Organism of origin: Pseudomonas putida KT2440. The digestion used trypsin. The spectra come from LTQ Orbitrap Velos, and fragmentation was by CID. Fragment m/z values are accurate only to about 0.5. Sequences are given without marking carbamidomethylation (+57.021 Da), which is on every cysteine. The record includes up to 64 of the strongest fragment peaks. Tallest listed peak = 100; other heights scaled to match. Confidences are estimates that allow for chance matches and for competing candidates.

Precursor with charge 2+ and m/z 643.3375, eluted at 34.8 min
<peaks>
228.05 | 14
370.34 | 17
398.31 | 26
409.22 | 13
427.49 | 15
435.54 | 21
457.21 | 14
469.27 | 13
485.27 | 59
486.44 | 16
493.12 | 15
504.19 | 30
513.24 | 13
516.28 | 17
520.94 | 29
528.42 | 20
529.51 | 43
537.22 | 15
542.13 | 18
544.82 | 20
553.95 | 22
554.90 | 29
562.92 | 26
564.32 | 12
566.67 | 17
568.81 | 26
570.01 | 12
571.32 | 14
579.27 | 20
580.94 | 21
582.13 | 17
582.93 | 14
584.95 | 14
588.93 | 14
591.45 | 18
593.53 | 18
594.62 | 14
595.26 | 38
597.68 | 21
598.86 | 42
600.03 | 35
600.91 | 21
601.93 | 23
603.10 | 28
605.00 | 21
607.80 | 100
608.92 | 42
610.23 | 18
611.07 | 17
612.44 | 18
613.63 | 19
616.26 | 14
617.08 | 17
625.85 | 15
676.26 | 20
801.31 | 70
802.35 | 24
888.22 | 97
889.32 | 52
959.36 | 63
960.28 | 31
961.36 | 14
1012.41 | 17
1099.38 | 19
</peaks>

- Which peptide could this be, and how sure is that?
  GAVVASPTVEEAR [99%]

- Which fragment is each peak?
  - y4, 504.19
- y5, 603.10
- y7, 801.31
- y8, 888.22
- y9, 959.36
- y10^2, 529.51
- y11^2, 579.27
- b3, 228.05
- b5, 398.31
- b6, 485.27
- b7-H2O, 564.32
- b6 M+1, 486.44
- y7 M+1, 802.35
- y8 M+1, 889.32
- y9 M+1, 960.28

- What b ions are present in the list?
  b3, b5 and b6.

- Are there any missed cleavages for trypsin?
  Missed cleavages: none.

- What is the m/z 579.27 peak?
  At m/z 579.27 the ion is y11^2, which denotes the last 11 residues (VVASPTVEEAR), charge 2+.

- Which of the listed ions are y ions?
  y4, y5, y7, y8, y9, y10 and y11.